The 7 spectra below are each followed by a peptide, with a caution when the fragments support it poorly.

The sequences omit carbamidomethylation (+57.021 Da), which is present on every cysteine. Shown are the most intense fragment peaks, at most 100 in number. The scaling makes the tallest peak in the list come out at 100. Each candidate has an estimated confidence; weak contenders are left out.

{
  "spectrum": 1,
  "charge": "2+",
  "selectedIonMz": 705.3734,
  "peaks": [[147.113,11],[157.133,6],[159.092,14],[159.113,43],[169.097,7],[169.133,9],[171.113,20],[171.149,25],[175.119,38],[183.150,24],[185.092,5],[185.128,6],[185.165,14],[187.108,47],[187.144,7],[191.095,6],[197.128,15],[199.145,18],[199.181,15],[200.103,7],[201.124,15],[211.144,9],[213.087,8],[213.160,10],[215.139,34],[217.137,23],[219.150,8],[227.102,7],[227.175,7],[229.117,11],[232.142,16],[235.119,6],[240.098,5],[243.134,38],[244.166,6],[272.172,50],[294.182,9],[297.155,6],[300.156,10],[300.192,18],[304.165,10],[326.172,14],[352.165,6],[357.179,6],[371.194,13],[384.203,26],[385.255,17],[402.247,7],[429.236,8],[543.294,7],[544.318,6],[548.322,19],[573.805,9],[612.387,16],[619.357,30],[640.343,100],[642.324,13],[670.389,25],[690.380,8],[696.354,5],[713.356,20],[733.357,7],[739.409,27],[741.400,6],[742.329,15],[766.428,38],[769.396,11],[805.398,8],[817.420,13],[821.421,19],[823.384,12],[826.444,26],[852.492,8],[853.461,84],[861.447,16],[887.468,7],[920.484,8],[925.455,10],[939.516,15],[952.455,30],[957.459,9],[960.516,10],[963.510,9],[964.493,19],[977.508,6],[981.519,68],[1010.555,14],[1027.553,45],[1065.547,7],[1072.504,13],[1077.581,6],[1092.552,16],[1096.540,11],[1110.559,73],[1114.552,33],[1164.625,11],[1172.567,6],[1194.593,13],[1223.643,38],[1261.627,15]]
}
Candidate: unidentified

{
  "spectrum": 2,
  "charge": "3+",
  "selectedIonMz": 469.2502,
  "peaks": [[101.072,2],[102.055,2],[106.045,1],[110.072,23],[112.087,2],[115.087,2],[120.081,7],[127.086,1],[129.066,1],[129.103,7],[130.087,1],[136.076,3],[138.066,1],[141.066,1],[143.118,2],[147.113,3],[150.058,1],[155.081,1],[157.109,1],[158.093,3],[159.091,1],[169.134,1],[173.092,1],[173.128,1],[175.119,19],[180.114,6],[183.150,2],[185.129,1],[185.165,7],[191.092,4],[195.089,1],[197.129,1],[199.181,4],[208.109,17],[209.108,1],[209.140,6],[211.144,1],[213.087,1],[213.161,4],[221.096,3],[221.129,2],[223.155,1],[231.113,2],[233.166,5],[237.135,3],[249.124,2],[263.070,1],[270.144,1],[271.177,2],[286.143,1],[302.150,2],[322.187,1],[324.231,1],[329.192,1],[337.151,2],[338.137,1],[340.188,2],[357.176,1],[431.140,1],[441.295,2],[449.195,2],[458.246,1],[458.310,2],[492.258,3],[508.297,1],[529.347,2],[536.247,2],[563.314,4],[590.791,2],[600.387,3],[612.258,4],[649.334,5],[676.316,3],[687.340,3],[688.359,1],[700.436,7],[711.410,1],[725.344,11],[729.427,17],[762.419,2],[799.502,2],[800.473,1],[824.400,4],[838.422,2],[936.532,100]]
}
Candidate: no reliable match

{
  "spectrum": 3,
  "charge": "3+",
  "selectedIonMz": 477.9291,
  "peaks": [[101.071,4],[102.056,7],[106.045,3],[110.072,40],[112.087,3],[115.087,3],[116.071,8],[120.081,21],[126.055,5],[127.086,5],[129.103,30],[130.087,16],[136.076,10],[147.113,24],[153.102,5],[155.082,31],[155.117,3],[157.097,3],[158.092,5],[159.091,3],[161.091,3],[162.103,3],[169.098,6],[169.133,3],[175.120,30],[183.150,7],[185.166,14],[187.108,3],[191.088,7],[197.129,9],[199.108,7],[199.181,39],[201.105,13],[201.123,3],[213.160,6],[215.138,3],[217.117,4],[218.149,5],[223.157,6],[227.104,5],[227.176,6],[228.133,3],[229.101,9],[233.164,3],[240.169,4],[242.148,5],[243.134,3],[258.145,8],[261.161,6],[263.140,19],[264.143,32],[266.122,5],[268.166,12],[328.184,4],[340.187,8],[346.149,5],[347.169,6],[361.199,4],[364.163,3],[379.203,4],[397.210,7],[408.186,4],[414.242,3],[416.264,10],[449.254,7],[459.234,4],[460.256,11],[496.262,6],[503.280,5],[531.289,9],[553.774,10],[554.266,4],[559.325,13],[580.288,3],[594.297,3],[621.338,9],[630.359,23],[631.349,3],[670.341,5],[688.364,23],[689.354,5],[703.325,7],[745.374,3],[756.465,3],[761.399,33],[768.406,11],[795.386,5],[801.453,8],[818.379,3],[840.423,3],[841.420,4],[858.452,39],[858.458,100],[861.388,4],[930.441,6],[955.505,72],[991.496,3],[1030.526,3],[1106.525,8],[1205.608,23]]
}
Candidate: no confident match

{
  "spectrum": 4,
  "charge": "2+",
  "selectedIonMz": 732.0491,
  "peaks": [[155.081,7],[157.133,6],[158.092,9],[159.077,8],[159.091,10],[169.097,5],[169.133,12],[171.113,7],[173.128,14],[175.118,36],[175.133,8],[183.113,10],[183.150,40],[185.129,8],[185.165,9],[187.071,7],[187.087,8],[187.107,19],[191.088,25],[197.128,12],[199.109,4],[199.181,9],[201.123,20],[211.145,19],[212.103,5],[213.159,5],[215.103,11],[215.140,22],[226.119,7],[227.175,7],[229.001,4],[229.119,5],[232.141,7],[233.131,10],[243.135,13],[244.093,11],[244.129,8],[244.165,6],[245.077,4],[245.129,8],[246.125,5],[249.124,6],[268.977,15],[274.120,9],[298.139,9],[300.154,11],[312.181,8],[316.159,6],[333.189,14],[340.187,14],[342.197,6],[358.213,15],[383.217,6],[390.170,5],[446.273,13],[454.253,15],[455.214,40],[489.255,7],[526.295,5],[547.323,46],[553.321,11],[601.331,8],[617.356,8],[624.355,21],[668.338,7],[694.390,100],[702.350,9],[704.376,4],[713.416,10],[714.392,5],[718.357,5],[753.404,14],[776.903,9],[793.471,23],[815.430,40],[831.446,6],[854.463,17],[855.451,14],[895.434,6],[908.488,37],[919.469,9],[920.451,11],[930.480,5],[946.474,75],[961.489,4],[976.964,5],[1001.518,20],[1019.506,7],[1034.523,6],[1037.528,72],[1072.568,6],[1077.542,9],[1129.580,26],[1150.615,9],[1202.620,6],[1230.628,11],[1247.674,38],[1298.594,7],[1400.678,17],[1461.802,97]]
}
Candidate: unknown

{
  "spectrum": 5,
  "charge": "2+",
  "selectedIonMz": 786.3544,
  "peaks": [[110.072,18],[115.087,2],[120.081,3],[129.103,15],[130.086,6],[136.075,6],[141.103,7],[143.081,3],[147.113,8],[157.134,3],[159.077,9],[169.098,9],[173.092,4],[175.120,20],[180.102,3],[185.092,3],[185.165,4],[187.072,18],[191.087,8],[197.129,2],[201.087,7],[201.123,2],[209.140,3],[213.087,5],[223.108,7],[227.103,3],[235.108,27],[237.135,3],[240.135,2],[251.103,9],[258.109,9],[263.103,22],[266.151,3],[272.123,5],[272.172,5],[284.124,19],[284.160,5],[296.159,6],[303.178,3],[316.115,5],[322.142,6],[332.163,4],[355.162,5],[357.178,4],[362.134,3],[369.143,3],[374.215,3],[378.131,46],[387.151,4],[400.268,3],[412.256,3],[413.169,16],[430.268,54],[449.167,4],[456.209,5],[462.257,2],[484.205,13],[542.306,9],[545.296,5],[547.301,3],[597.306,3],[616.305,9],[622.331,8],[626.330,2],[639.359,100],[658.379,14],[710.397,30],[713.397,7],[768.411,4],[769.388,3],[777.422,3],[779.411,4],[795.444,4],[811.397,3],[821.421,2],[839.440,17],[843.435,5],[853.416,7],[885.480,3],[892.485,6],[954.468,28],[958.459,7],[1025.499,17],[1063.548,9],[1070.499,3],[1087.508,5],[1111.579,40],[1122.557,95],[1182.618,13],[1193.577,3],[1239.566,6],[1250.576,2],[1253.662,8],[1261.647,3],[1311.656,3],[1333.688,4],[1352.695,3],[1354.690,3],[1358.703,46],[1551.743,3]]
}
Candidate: no confident match

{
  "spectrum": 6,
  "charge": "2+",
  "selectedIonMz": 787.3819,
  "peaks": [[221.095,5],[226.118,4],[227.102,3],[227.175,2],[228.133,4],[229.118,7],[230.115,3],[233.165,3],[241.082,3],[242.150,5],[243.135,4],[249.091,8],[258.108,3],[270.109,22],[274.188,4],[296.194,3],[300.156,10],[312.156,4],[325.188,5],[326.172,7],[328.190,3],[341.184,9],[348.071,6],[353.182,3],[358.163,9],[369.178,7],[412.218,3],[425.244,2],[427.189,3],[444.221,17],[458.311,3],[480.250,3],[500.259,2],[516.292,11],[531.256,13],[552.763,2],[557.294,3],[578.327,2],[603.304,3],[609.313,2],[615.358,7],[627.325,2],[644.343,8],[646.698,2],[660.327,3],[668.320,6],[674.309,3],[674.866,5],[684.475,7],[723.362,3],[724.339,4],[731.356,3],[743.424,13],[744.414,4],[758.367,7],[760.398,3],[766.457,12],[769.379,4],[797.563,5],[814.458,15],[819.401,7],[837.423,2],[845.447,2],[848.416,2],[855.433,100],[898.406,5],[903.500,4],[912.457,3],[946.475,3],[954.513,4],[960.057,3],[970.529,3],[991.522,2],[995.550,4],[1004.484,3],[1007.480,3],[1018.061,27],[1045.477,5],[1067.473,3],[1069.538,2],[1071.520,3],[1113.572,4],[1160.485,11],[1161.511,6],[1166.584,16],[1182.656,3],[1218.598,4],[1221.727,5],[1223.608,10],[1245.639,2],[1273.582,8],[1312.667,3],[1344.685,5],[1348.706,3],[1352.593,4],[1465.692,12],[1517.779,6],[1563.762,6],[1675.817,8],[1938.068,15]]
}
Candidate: no confident match

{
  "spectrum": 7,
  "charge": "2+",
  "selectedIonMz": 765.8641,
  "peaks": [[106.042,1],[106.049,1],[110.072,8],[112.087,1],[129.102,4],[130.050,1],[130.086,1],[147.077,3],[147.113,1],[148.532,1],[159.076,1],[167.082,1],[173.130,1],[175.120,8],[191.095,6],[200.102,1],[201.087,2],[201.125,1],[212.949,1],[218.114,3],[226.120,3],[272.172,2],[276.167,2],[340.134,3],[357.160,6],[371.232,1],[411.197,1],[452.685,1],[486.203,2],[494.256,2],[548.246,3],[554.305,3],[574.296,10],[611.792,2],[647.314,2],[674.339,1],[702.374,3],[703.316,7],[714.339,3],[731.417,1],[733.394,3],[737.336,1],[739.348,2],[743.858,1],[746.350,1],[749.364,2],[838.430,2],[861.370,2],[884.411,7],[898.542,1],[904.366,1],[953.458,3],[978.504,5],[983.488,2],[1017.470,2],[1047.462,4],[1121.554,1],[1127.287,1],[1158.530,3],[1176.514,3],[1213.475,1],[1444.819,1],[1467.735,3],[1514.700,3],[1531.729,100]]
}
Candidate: unknown

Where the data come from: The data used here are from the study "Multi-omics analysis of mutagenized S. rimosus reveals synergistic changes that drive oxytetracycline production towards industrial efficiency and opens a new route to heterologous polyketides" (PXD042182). In terms of species, the sample is from Streptomyces rimosus subsp. rimosus. enzyme=trypsin. The mass spectrometer used for acquisition was Q Exactive HF. Charge deconvolution was applied to those fragments whose charge was readable.